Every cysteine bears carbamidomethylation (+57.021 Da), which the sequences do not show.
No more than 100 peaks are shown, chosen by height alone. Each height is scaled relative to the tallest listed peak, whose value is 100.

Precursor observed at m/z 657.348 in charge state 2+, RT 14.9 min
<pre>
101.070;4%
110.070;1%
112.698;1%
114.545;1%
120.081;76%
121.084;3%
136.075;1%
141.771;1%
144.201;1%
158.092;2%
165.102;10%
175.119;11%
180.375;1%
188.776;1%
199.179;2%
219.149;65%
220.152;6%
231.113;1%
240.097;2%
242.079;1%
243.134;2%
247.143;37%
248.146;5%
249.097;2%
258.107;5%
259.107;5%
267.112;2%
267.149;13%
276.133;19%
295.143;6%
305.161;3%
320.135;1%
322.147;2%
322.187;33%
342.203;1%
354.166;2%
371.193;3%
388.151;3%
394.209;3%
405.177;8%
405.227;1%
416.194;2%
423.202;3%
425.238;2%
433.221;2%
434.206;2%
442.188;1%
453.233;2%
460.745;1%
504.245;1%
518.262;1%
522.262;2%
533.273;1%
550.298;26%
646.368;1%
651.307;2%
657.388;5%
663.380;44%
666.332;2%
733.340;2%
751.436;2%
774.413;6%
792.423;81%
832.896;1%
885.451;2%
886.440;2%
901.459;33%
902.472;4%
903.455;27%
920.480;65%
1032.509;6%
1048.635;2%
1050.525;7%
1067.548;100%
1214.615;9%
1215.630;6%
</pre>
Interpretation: VFFQELVEFR
Match confidence: 99%
Other contenders: n/a
Calculated monoisotopic mass: 1312.6816 Da
Fragment assignments:
- y8, 1067.548
- y6, 792.423
- imm F, 120.081
- y7, 920.480
- a2, 219.149
- y5, 663.380
- b2, 247.143
- y2, 322.187
- y7-NH3, 903.455
- y4, 550.298
- int. FQ, 276.133
- int. FF-CO, 267.149
- y1, 175.119
- y9, 1214.615
- int. FQE, 405.177
- y8-NH3, 1050.525
- y6-H2O, 774.413
- int. FF, 295.143
- a2 13C, 220.152
- int. QE, 258.107
- b2 13C, 248.146
- imm Q, 101.070
- y2-NH3, 305.161
- int. QEL, 371.193
- int. FFQ, 423.202
- imm F 13C, 121.084
- b3, 394.209
- y1-NH3, 158.092
- int. EL, 243.134
- y3-H2O, 433.221
- y3-NH3, 434.206
- b5, 651.307
- int. QE-H2O, 240.097
- int. FQEL, 518.262
- y4-NH3, 533.273
- int. ELV, 342.203
- y7(2+), 460.745

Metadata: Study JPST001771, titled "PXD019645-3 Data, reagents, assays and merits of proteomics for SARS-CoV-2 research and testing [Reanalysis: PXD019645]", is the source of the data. Recorded for this sample: material: cells. Protein digestion was performed with trypsin. Spectra from Orbitrap Fusion Lumos.